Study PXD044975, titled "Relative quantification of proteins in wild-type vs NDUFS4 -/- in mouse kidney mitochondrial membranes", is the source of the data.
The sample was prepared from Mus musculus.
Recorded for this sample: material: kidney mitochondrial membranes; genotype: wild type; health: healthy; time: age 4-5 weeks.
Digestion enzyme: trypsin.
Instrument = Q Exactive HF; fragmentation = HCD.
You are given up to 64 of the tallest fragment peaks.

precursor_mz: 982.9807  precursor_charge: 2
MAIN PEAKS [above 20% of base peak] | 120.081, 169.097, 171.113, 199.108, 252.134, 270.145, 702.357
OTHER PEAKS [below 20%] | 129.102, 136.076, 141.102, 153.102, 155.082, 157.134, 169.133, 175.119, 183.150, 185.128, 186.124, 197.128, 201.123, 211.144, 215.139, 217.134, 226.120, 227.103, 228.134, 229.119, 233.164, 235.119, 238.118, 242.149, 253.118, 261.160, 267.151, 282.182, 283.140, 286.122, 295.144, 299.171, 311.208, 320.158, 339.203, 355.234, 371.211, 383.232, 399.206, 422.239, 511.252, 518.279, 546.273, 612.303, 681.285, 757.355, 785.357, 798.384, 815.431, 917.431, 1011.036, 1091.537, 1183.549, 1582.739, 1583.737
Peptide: TPALGGDYVGVHPMGLFFS
Probability correct: 85%
Other contenders: none close
Modifications: none | Mass error: -1.7 ppm | Explained intensity: 75% | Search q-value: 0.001 | Observed mass: 1963.947 Da | Specificity: one end was not made by the enzyme | Stretches of unproven order: T1-P2, G5-D7, Y8-V9, G10-H12, P13-F17, F18-S19
Fragment matches: 253.118 (y2 +FS) | 798.384 (y7) | 1091.537 (y10 +GVH) | 546.273 (y10^2+) | 1582.739 (y15) | 199.108 (b2 +TP) | 270.145 (b3 +A) | 383.232 (b4 +L) | 612.303 (b7 +GGD) | 917.431 (y8-H2O) | 252.134 (b3-H2O) | 422.239 (b5-H2O) | 757.355 (b8-H2O) | 171.113 (a2) | 242.149 (a3) | 355.234 (a4) | 141.102 (int. PA-CO) | 157.134 (int. AL-CO) | 169.097 (int. PA) | 185.128 (int. AL) | 228.134 (int. LGG) | 233.164 (int. LF-CO) | 235.119 (int. HP) | 261.160 (int. LF) | 267.151 (int. FF-CO) | 282.182 (int. PAL) | 286.122 (int. PMG) | 295.144 (int. FF) | 299.171 (int. ALGG) | 320.158 (int. YVG) | 339.203 (int. PALG) | 399.206 (int. PMGL) | 511.252 (int. PALGGD) | 120.081 (immonium F) | 136.076 (immonium Y) | 1583.737 (y15 isotope)